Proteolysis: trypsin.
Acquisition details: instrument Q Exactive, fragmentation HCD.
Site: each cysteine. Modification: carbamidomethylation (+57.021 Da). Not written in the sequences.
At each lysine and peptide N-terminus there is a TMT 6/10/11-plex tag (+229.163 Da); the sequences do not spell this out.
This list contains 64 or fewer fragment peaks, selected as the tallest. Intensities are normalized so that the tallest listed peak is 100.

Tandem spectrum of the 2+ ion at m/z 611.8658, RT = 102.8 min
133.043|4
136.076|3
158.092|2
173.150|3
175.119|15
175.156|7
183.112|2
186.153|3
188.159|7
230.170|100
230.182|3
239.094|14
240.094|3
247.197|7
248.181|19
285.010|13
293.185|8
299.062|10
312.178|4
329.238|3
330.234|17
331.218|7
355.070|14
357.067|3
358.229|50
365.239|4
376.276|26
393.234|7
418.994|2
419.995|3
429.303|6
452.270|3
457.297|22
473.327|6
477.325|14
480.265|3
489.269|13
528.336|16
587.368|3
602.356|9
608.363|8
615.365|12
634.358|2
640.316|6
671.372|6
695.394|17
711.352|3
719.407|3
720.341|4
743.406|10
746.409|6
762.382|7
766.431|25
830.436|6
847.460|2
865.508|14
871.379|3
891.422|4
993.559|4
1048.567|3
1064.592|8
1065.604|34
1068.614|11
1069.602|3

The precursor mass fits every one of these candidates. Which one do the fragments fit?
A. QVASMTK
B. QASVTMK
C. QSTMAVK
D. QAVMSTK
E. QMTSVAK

A
The matched b and y ions number 12 for A, 6 for B, 4 for C, 8 for D and 5 for E.

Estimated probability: 0.99
What each peak is:
m/z 230.170: intact tag
m/z 330.234: a1+
m/z 358.229: b1+
m/z 376.276: y1+
m/z 429.303: a2+
m/z 457.297: b2+
m/z 477.325: y2+
m/z 528.336: b3+
m/z 587.368: a4+
m/z 608.363: y3+
m/z 615.365: b4+
m/z 695.394: y4+
m/z 746.409: b5+
m/z 766.431: y5+
m/z 830.436: b6-NH3+
m/z 847.460: b6+
m/z 865.508: y6+